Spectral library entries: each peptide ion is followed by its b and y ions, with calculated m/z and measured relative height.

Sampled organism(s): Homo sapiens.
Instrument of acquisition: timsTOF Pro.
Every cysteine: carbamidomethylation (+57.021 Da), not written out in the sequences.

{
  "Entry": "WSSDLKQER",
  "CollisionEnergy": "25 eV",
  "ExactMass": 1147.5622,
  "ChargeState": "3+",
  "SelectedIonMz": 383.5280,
  "peak_mz": [788.426, 673.399, 560.315, 481.749, 438.233, 432.220, 394.717, 337.203],
  "h": [83, 41, 61, 94, 64, 100, 78, 77],
  "assignment": ["y6", "y5", "y4", "y8^2", "y7^2", "y3", "y6^2", "y5^2"]
}

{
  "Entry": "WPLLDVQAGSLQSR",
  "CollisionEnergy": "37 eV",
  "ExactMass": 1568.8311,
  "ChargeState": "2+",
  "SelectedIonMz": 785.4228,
  "peak_mz": [1383.759, 1173.622, 1067.552, 1060.538, 945.511, 923.499, 852.461, 846.443, 724.403, 718.384, 647.347, 625.334, 590.326, 510.307, 503.294, 397.223, 390.210],
  "h": [23, 25, 27, 53, 31, 60, 58, 40, 5, 20, 39, 64, 20, 100, 34, 41, 30],
  "assignment": ["y13", "y11", "b10", "y10", "y9", "b8", "b7", "y8", "b6", "y7", "y6", "b5", "y5", "b4", "y4", "b3", "y3"]
}

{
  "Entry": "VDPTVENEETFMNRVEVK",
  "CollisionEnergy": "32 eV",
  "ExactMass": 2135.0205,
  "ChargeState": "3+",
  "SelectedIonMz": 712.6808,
  "peak_mz": [1624.764, 1123.593, 1022.545, 961.470, 912.943, 862.420, 812.885, 748.364, 744.436, 641.314, 630.393, 562.300, 512.271],
  "h": [23, 23, 48, 43, 51, 64, 37, 42, 30, 100, 58, 47, 43],
  "assignment": ["y13", "y9", "y8", "y16^2", "y15^2", "y14^2", "y13^2", "y12^2", "y6", "b6", "y5", "y9^2", "b5"]
}